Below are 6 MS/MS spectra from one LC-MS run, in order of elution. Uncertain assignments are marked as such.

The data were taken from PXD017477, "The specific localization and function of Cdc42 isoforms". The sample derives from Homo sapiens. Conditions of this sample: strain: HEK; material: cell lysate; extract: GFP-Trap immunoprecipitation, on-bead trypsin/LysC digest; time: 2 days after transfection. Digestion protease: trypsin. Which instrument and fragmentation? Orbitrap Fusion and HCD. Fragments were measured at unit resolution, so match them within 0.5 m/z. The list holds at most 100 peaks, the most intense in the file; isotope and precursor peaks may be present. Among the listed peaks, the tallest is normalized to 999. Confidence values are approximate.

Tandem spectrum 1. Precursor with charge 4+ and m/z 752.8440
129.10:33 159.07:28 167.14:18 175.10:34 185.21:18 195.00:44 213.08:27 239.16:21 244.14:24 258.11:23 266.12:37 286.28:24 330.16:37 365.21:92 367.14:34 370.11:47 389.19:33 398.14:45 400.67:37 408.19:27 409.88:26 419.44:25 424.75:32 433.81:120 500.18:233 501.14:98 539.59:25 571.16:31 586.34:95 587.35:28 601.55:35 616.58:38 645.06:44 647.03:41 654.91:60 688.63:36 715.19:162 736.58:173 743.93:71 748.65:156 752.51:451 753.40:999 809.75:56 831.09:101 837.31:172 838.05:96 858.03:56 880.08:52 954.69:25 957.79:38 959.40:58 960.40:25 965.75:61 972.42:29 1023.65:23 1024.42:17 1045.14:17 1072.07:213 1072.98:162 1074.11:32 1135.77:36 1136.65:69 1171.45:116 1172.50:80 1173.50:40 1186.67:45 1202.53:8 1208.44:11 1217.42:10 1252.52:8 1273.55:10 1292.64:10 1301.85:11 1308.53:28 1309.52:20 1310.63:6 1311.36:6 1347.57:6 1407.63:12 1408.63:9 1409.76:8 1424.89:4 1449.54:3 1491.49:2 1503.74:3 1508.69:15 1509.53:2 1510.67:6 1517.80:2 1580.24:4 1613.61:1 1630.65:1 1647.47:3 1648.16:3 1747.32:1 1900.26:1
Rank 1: HGAVC[+31.9898]HTGAPDATLHTVHPDSVSSSYSSR [40%]
Peaks accounted for: 175.10 y1, 959.40 y9, 1171.45 y11, 586.34 y11 2+, 1308.53 y12, 654.91 y12 2+, 1508.69 y14, 880.08 y16 2+, 965.75 y18 2+, 1023.65 y19 2+, 1072.07 y20 2+, 715.19 y20 3+, 1135.77 y22 2+, 1186.67 y23 2+, 837.31 y24 3+, 195.00 b2, 266.12 b3, 365.21 b4, 500.18 b5, 370.11 b7 2+, 398.14 b8 2+, 433.81 b9 2+, 539.59 b11 2+, 244.14 y2-H2O, 167.14 a2, 748.65 precursor-H2O 4+, 501.14 b5 isotope, 960.40 y9 isotope, 1172.50 y11 isotope, 1309.52 y12 isotope, 1509.53 y14 isotope

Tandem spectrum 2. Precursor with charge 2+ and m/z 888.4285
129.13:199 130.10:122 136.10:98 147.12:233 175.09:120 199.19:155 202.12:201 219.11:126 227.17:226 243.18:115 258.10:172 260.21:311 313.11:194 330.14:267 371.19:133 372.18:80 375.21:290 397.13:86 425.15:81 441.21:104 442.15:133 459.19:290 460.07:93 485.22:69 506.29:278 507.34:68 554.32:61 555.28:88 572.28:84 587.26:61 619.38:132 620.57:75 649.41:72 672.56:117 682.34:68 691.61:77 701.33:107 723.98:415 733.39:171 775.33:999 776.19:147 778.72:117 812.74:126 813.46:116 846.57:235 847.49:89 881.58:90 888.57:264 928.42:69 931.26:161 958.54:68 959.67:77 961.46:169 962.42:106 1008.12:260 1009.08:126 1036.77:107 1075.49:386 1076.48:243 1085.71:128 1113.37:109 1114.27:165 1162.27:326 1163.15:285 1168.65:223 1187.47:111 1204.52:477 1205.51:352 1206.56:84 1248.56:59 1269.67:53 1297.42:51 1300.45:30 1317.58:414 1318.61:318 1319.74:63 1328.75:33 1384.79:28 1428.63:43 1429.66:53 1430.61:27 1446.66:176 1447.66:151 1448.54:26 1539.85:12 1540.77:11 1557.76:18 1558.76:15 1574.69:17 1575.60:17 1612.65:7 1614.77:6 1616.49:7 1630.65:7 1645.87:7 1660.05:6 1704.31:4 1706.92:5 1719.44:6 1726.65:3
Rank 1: SNQQ(deam)LENDLNLMDIK [99%]
Elemental formula: C73H122N20O29S
Backbone bonds with an ion: 13 of 14
Peaks accounted for: 147.12 y1, 260.21 y2, 375.21 y3, 506.29 y4, 619.38 y5, 733.39 y6, 846.57 y7, 961.46 y8, 1075.49 y9, 1204.52 y10, 1317.58 y11, 1446.66 y12, 723.98 y12 2+, 202.12 b2, 330.14 b3, 459.19 b4, 572.28 b5, 701.33 b6, 129.13 y1-H2O, 243.18 y2-NH3, 1428.63 y12-H2O, 1429.66 y12-NH3, 1557.76 y13-NH3, 313.11 b3-NH3, 441.21 b4-H2O, 442.15 b4-NH3, 554.32 b5-H2O, 555.28 b5-NH3, 460.07 b4 isotope, 507.34 y4 isotope, 847.49 y7 isotope, 962.42 y8 isotope, 1076.48 y9 isotope, 1205.51 y10 isotope, 1318.61 y11 isotope, 1430.61 y12-NH3 isotope, 1447.66 y12 isotope, 1558.76 y13-NH3 isotope

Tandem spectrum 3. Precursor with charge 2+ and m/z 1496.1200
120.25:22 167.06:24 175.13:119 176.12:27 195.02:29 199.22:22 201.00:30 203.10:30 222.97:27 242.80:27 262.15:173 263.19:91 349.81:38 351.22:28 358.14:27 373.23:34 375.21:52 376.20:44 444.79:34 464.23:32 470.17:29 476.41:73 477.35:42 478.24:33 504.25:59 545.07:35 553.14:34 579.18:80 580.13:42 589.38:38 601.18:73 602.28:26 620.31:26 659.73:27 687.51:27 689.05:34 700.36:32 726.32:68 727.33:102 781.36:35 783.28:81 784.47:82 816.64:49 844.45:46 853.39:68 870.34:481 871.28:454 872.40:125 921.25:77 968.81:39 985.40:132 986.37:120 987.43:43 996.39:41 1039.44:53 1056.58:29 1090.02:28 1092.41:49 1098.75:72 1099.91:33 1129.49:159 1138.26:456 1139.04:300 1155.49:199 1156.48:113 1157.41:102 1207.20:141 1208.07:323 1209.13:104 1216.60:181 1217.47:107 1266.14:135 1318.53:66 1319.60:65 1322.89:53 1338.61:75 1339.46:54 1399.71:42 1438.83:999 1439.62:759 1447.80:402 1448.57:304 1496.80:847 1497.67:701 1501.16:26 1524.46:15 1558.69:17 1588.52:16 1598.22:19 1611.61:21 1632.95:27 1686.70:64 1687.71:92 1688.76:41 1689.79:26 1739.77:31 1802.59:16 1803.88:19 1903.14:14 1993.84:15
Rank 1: LSFDSSPTSS[+79.9663]TDGHSSYGLDSGFCTISR [15%] or LSFDSSPTSSTDGHSS[+79.9663]YGLDSGFCTISR [15%] or LSFDSSPTSSTDGHS[+79.9663]SYGLDSGFCTISR [15%] or LSFDSS[+79.9663]PTSSTDGHSSYGLDSGFCTISR [10%]
Peaks accounted for for the first candidate: 175.13 y1, 262.15 y2, 375.21 y3, 579.18 y5, 726.32 y6, 783.28 y7, 870.34 y8, 985.40 y9, 1155.49 y11, 1318.53 y12, 1686.70 y16, 201.00 b2, 1207.20 b23 2+, 358.14 y3-NH3, 853.39 y8-NH3, 1611.61 y15-H2O, 1092.41 b11-H3PO4, 1129.49 y21 2+ or y22-H3PO4 2+, 1156.48 y11 isotope, 1319.60 y12 isotope

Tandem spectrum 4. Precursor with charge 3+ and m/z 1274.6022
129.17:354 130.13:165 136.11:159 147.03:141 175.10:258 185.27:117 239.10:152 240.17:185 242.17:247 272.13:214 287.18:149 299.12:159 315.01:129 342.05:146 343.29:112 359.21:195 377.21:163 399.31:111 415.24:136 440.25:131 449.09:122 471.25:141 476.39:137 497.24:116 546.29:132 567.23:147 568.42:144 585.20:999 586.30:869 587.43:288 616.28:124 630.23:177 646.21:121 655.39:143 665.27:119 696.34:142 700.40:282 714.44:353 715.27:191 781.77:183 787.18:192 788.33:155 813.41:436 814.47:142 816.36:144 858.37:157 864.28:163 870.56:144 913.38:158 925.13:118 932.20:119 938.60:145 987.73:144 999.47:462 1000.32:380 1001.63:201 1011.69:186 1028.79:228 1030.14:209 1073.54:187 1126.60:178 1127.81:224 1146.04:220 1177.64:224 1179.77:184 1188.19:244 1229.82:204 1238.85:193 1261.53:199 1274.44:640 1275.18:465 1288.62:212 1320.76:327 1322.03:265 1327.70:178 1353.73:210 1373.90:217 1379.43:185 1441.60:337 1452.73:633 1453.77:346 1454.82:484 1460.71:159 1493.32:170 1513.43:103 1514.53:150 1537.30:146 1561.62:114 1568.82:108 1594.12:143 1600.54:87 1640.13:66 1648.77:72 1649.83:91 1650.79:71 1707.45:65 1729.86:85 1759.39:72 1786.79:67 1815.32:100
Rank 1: IALSYAHSTDSNSIGEDLNALSDSACSVSVLDPSEPR as its M+1 isotope [85%]
Peaks accounted for: 175.10 y1, 272.13 y2, 585.20 y5, 700.40 y6, 813.41 y7, 999.47 y9, 1288.62 y12, 1561.62 y15, 1648.77 y16, 185.27 b2, 1460.71 b14, 1188.19 b23 2+, 1454.82 b29 2+, 471.25 y4-NH3, 567.23 y5-H2O, 136.11 imm. Y, 814.47 y7 isotope, 1649.83 y16 isotope

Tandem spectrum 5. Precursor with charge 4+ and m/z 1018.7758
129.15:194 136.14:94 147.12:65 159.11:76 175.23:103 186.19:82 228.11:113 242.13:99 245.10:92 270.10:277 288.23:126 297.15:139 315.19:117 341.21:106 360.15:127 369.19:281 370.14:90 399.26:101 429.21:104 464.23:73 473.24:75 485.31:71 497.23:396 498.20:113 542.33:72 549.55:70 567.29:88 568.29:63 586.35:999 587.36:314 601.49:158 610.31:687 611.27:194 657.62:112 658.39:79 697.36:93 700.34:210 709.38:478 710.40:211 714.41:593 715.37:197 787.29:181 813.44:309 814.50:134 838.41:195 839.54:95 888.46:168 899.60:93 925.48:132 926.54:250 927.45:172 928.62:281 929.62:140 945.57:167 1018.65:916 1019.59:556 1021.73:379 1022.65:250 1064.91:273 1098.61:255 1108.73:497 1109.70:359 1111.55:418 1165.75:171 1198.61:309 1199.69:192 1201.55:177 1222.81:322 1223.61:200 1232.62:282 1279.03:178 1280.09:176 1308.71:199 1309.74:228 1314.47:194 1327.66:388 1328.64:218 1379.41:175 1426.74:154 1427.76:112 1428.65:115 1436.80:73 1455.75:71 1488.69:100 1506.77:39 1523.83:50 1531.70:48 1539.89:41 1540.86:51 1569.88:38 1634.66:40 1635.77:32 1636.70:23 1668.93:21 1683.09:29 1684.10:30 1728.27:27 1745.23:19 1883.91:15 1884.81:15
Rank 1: RLETEASTGQQLNSLNLSSPFDLNFPLPGEKGPACLVK as its M+1 isotope [50%] or RLETEASTGQQLNSLN[+0.9840]LSSPFDLNFPLPGEKGPACLVK [25%]
Peaks accounted for for the first candidate: 147.12 y1, 1098.61 y11, 1455.75 y14, 1569.88 y15, 1683.09 y16, 899.60 y17 2+, 1021.73 y19 2+, 1064.91 y20 2+, 1108.73 y21 2+, 1279.03 y24 2+, 1379.41 y26 2+, 270.10 b2, 399.26 b3, 315.19 b5 2+, 700.34 b6, 787.29 b7, 888.46 b8, 945.57 b9, 1201.55 b11, 601.49 b11 2+, 1314.47 b12, 1428.65 b13, 928.62 b17 2+, 228.11 y2-H2O, 341.21 y3-H2O, 926.54 y9-H2O, 1426.74 y27-H2O 2+, 242.13 a2, 129.15 a1 or y1-H2O, 1308.71 y13 or b24 2+, 927.45 y9-H2O isotope, 1684.10 y16 isotope

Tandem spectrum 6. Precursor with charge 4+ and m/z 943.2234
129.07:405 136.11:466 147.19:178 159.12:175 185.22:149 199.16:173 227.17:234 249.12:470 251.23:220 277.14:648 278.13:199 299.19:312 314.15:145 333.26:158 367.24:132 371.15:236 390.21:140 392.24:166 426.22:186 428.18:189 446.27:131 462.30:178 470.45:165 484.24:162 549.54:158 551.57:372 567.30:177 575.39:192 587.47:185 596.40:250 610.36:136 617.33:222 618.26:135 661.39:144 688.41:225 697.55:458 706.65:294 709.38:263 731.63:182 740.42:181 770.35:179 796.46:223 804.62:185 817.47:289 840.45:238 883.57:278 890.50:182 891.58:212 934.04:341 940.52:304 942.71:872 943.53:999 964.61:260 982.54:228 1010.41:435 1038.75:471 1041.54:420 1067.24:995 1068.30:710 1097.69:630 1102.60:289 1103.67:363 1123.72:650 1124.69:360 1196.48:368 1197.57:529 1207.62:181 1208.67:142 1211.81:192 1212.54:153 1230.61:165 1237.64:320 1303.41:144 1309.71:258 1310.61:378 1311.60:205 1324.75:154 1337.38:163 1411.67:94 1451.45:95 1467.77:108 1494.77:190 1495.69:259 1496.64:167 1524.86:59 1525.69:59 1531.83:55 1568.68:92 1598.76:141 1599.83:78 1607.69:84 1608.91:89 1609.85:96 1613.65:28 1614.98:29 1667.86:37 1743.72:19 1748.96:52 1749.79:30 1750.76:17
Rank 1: VTIRGENLGTGPTDLIGLTICGHNCLLTAE[-18.0106]WM[+15.9949]SASK [25%] or VTIRGENLGTGPTDLIGLTICGHNCLLT[-18.0106]AEWM[+15.9949]SASK [5%]
Peaks accounted for for the first candidate: 147.19 y1, 392.24 y4, 1451.45 y13, 1748.96 y16, 1038.75 y19 2+, 1067.24 y20 2+, 1123.72 y21 2+, 1237.64 y23 2+, 891.58 y25 3+, 314.15 b3, 470.45 b4, 770.35 b7, 883.57 b8, 940.52 b9, 1041.54 b10, 1411.67 b14, 706.65 b14 2+, 1524.86 b15, 1467.77 b29 2+, 129.07 y1-H2O, 1609.85 a16, 159.12 imm. W, 1525.69 b15 isotope, 1749.79 y16 isotope